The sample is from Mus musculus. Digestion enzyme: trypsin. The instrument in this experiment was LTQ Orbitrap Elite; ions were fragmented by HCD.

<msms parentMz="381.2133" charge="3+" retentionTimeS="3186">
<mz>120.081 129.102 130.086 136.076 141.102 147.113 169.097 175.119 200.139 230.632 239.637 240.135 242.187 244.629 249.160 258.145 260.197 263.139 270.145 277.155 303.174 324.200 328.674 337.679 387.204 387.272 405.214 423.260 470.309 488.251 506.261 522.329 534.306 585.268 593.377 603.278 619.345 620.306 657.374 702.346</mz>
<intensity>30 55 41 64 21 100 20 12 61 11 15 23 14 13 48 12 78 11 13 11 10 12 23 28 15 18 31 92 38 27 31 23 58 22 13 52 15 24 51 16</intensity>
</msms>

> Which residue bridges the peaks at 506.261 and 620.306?
The match is asparagine (N): gap 114.045, residue mass 114.043.

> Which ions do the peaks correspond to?
147.113,y1 +K
260.197,y2 +I
423.260,y3 +Y
522.329,y4 +V
258.145,b2 +KE
405.214,b3 +F
506.261,b4 +T
620.306,b5 +N
129.102,y1-18
130.086,y1-17
242.187,y2-18
619.345,y5-17
240.135,b2-18
387.204,b3-18
488.251,b4-18
244.629,b4-18^2
603.278,b5-17
702.346,b6-17
249.160,internal YI-28
263.139,internal VY
277.155,internal YI
120.081,imm(F)
136.076,imm(Y)

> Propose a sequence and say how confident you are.
1. KEFTNVYIK (confidence 0.99)

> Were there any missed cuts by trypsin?
The peptide has 1, after K1.

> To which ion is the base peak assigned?
m/z 147.113 is due to y1, that is, the last residue (K), charge 1+.

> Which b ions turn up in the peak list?
b2, b3, b4 and b5.

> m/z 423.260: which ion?
mz=423.260; ion=y3; description=the last 3 residues (YIK), charge 1+